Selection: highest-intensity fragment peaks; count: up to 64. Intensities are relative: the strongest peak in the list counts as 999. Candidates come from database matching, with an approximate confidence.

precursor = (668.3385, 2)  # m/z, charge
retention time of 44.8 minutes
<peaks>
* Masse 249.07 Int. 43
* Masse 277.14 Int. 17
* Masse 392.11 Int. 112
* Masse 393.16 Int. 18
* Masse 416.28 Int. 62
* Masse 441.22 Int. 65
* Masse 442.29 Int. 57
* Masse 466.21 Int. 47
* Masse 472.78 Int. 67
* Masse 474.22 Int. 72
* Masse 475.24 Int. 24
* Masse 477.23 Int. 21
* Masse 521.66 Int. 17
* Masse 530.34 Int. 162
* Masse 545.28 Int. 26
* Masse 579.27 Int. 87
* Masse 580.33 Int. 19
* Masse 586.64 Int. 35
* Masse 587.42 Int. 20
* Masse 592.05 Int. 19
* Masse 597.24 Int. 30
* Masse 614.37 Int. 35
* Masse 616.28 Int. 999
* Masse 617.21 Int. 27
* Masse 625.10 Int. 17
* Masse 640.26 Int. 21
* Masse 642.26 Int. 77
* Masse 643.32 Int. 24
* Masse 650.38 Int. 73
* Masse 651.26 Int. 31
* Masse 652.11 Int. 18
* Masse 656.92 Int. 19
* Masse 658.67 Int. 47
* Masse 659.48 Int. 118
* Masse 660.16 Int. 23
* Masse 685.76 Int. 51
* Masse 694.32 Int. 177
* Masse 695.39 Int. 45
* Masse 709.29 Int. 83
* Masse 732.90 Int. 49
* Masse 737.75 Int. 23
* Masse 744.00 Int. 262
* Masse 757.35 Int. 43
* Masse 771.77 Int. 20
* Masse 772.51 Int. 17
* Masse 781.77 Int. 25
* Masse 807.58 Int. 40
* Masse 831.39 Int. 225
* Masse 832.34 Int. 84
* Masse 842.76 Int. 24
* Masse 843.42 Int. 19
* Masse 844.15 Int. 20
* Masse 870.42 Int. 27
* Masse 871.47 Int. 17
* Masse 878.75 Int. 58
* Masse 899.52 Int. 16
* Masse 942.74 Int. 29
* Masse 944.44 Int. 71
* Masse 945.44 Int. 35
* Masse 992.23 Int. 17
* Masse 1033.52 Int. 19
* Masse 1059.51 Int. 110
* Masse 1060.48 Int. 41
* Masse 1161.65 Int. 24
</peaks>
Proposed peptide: YLDLHDLYQR (high)
Mods: none
Monoisotopic mass: 1334.6619 Da
Cleavages seen: 7 of 9
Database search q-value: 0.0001
Species: Chlamydomonas reinhardtii
Order not shown by the fragments: Y1-L2, Y8-Q9
Matched peaks:
<peaks>
* Masse 249.07 Int. 43 = a_2
* Masse 277.14 Int. 17 = b_2
* Masse 392.11 Int. 112 = b_3
* Masse 393.16 Int. 18 = b_3 13C
* Masse 416.28 Int. 62 = y_6 2+
* Masse 441.22 Int. 65 = n/a
* Masse 442.29 Int. 57 = n/a
* Masse 466.21 Int. 47 = y_3
* Masse 472.78 Int. 67 = y_7 2+
* Masse 474.22 Int. 72 = n/a
* Masse 475.24 Int. 24 = n/a
* Masse 477.23 Int. 21 = a_4
* Masse 521.66 Int. 17 = n/a
* Masse 530.34 Int. 162 = y_8 2+
* Masse 545.28 Int. 26 = n/a
* Masse 579.27 Int. 87 = y_4
* Masse 580.33 Int. 19 = y_4 13C
* Masse 586.64 Int. 35 = n/a
* Masse 587.42 Int. 20 = n/a
* Masse 592.05 Int. 19 = n/a
* Masse 597.24 Int. 30 = n/a
* Masse 614.37 Int. 35 = a_5
* Masse 616.28 Int. 999 = n/a
* Masse 617.21 Int. 27 = n/a
* Masse 625.10 Int. 17 = n/a
* Masse 640.26 Int. 21 = n/a
* Masse 642.26 Int. 77 = b_5
* Masse 643.32 Int. 24 = b_5 13C
* Masse 650.38 Int. 73 = n/a
* Masse 651.26 Int. 31 = n/a
* Masse 652.11 Int. 18 = n/a
* Masse 656.92 Int. 19 = n/a
* Masse 658.67 Int. 47 = n/a
* Masse 659.48 Int. 118 = precursor-H2O 2+
* Masse 660.16 Int. 23 = n/a
* Masse 685.76 Int. 51 = n/a
* Masse 694.32 Int. 177 = y_5
* Masse 695.39 Int. 45 = y_5 13C
* Masse 709.29 Int. 83 = n/a
* Masse 732.90 Int. 49 = n/a
* Masse 737.75 Int. 23 = n/a
* Masse 744.00 Int. 262 = n/a
* Masse 757.35 Int. 43 = b_6
* Masse 771.77 Int. 20 = n/a
* Masse 772.51 Int. 17 = n/a
* Masse 781.77 Int. 25 = n/a
* Masse 807.58 Int. 40 = n/a
* Masse 831.39 Int. 225 = y_6
* Masse 832.34 Int. 84 = y_6 13C
* Masse 842.76 Int. 24 = n/a
* Masse 843.42 Int. 19 = n/a
* Masse 844.15 Int. 20 = n/a
* Masse 870.42 Int. 27 = b_7
* Masse 871.47 Int. 17 = b_7 13C
* Masse 878.75 Int. 58 = n/a
* Masse 899.52 Int. 16 = n/a
* Masse 942.74 Int. 29 = n/a
* Masse 944.44 Int. 71 = y_7
* Masse 945.44 Int. 35 = y_7 13C
* Masse 992.23 Int. 17 = n/a
* Masse 1033.52 Int. 19 = n/a
* Masse 1059.51 Int. 110 = y_8
* Masse 1060.48 Int. 41 = y_8 13C
* Masse 1161.65 Int. 24 = b_9
</peaks>

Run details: The material is from Chlamydomonas reinhardtii. Sample conditions: run type: fraction series; material: whole cells; fraction: 50. Enzyme used for proteolysis: trypsin. The fragmentation method was CID. The fragment scans are low resolution (about ±0.5 m/z).